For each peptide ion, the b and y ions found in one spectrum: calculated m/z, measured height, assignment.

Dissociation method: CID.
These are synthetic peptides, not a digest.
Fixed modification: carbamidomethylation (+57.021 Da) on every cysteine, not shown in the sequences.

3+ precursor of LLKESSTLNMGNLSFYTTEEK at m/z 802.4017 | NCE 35
242.660 10 b4++
276.155 30 y2
329.692 10 b6++
355.270 20 b3
380.216 10 b7++
385.682 20 y6++
405.198 40 y3
459.216 30 y7++
484.313 30 b4
493.779 20 b9++
502.732 40 y8++
506.246 100 y4
559.300 100 b10++
571.345 50 b5
587.810 30 b11++
607.293 220 y5
616.296 50 y10++
644.806 150 y11++
658.377 40 b6
701.374 450 b13++
710.327 180 y12++
744.890 100 b14++
759.425 120 b7
767.348 150 y13++
770.357 599 y6
818.424 30 b15++
823.890 30 y14++
872.509 140 b8
874.414 60 y15++
899.956 80 b16++
917.425 470 y7
950.480 50 b17++
961.446 30 y17++
986.552 140 b9
1001.004 40 b18++
1004.457 999 y8
1025.967 40 y18++
1065.525 70 b19++
1090.015 150 y19++
1117.541 240 y9
1130.046 60 b20++
1146.557 20 y20++
1174.614 40 b11
1231.584 110 y10
1288.657 190 b12
1401.741 20 b13
1419.646 30 y12
1533.689 10 y13

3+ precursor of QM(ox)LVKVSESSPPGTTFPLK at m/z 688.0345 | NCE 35
357.250 30 y3
358.212 10 b6++
389.185 20 b3
430.747 30 y8++
479.274 529 y9++
488.254 30 b4
504.318 30 y4
509.766 20 b9++
522.790 50 y10++
553.282 40 b10++
566.306 10 y11++
601.808 50 b11++
605.366 30 y5
616.349 30 b5
630.827 50 y12++
650.334 30 b12++
674.343 60 y13++
678.845 400 b13++
706.413 20 y6
715.417 10 b6
723.877 20 y14++
729.369 10 b14++
763.435 30 y7
787.925 30 y15++
802.449 30 b7
837.459 30 y16++
853.427 40 b16++
860.488 160 y8
894.001 60 y17++
901.953 50 b17++
931.492 30 b8
957.540 340 y9
958.495 170 b18++
967.519 999 y18++
1044.572 40 y10
1105.556 80 b10
1131.604 10 y11

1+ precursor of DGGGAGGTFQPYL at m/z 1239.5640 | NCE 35
392.218 44 y3
520.277 118 y4
573.226 44 b8
667.345 44 y5
720.295 73 b9
768.393 44 y6
825.414 44 y7
848.353 999 b10
882.436 132 y8
945.406 29 b11
953.473 44 y9
1010.494 73 y10
1067.516 103 y11
1108.469 397 b12
1124.537 59 y12

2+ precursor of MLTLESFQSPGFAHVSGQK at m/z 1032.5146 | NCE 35
332.193 40 y3
346.180 40 b3
419.225 230 y4
459.264 20 b4
518.293 140 y5
588.306 80 b5
621.815 10 y12++
655.352 310 y6
675.338 70 b6
726.389 290 y7
738.865 90 y14++
803.386 110 y15++
822.407 90 b7
823.406 40 b15++
859.928 170 y16++
866.922 10 b16++
873.458 140 y8
895.433 20 b17++
910.452 340 y17++
930.479 180 y9
950.465 200 b8
959.462 100 b18++
966.994 10 y18++
1027.532 40 y10
1037.497 30 b9
1114.564 999 y11
1134.550 10 b10
1191.571 10 b11
1242.623 240 y12
1338.640 50 b12
1389.691 240 y13
1409.677 70 b13
1476.723 470 y14
1546.736 120 b14
1605.766 100 y15
1645.804 220 b15
1718.850 10 y16
1732.836 70 b16
1789.858 20 b17
1917.916 20 b18

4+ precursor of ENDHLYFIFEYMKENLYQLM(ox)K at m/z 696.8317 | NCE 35
244.093 20 b2
268.149 10 y4++
294.148 30 y2
349.681 50 y5++
394.878 10 y9+++
406.223 30 y6++
407.232 80 y3
438.558 40 y10+++
460.201 40 b7++
463.244 20 y7++
492.912 20 y11+++
496.179 20 b4
516.743 120 b8++
527.766 40 y8++
535.291 160 y4
535.927 60 y12+++
577.601 40 b13+++
584.949 430 y13+++
590.277 210 b9++
591.813 120 y9++
609.263 30 b5
620.615 40 b14+++
622.644 190 y14+++
654.798 270 b10++
657.333 310 y10++
658.629 140 b15+++
671.667 110 y15+++
736.330 100 b11++
738.865 769 y11++
750.679 40 b17+++
763.716 40 y17+++
772.326 80 b6
793.365 40 b18+++
801.850 50 b12++
803.386 649 y12++
809.402 80 y18+++
811.438 70 y6
847.745 60 y19+++
865.898 80 b13++
876.920 999 y13++
880.071 210 b20+++
885.759 50 y20+++
919.394 220 b7
925.481 40 y7
930.419 170 b14++
933.462 80 y14++
987.441 380 b15++
1006.997 40 y15++
1032.479 240 b8
1043.983 220 b16++
1054.524 10 y8
1125.514 20 b17++
1179.547 50 b9
1189.544 40 b18++
1246.086 10 b19++
1308.589 20 b10

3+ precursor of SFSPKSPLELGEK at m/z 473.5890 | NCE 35
235.108 310 b2
288.155 10 y5++
322.140 50 b3
333.177 70 y3
366.190 30 b7++
393.224 30 y7++
422.732 30 b8++
436.740 20 y8++
446.261 100 y4
487.253 20 b9++
500.787 20 y9++
543.795 20 b10++
549.314 230 y10++
575.304 140 y5
592.830 999 y11++

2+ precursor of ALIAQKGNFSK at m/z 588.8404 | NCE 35
185.128 100 b2
234.145 60 y2
298.213 160 b3
313.205 40 b6++
341.716 30 b7++
369.250 80 b4
381.213 60 y3
404.719 20 y7++
440.238 250 y8++
495.256 40 y4
497.308 999 b5
515.788 10 b10++
552.278 390 y5
553.322 210 y10++
625.403 20 b6
680.373 280 y6
682.425 20 b7
796.468 40 b8
808.431 200 y7
879.468 539 y8
943.536 70 b9
992.552 180 y9
1030.568 40 b10

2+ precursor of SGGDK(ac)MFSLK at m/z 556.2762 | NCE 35
202.082 60 b3
260.197 130 y2
317.109 210 b4
347.229 819 y3
398.225 100 y6++
455.739 140 y7++
483.223 10 b9++
484.250 999 y8++
487.215 210 b5
494.297 789 y4
512.760 430 y9++
618.255 250 b6
625.338 779 y5
765.324 360 b7
795.443 569 y6
852.356 100 b8
910.470 180 y7
965.440 250 b9
967.492 260 y8
1024.513 30 y9

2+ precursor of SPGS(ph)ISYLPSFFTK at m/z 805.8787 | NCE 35
242.114 10 b3
248.160 10 y2
395.229 50 y3
542.297 40 y4
545.284 20 y9++
609.228 40 b6
629.329 40 y5
685.326 30 y11++
713.836 40 y12++
726.382 999 y6
762.363 90 y13++
772.291 30 b7
839.466 340 y7
885.375 40 b8
1002.529 220 y8
1089.562 529 y9
1202.646 60 y10
1216.529 20 b11
1369.644 40 y11
1426.665 10 y12

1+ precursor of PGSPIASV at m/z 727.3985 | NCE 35
242.114 120 b3
276.155 30 y3
339.166 90 b4
452.250 529 b5
486.292 879 y5
523.287 999 b6
573.324 230 y6
610.320 500 b7
630.346 20 y7

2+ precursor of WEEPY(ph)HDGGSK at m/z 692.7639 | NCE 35
234.145 20 y2
316.129 220 b2
348.188 240 y4
422.155 10 y7++
445.172 230 b3
461.660 50 b6++
463.215 110 y5
470.682 130 y8++
535.203 60 y9++
576.195 20 b9++
600.274 110 y6
619.711 40 b10++
785.254 10 b5
843.303 10 y7
922.313 300 b6
940.356 999 y8
1037.340 220 b7
1069.399 50 y9
1094.362 10 b8
1151.383 20 b9
1198.441 10 y10
1238.415 20 b10

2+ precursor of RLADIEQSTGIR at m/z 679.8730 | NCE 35
270.192 20 b2
288.203 20 y2
331.185 10 y6++
341.230 82 b3
345.224 20 y3
349.695 10 b6++
413.725 20 b7++
446.272 31 y4
452.248 20 y8++
456.257 856 b4
457.241 133 b8++
509.762 20 y9++
533.304 71 y5
536.275 10 b10++
545.280 31 y10++
569.341 61 b5
592.817 31 b11++
601.822 20 y11++
661.363 479 y6
698.383 204 b6
790.405 71 y7
826.442 92 b7
903.489 999 y8
913.474 61 b8
1014.521 31 b9
1018.516 51 y9
1071.543 153 b10
1089.553 71 y10
1184.627 143 b11
1202.638 112 y11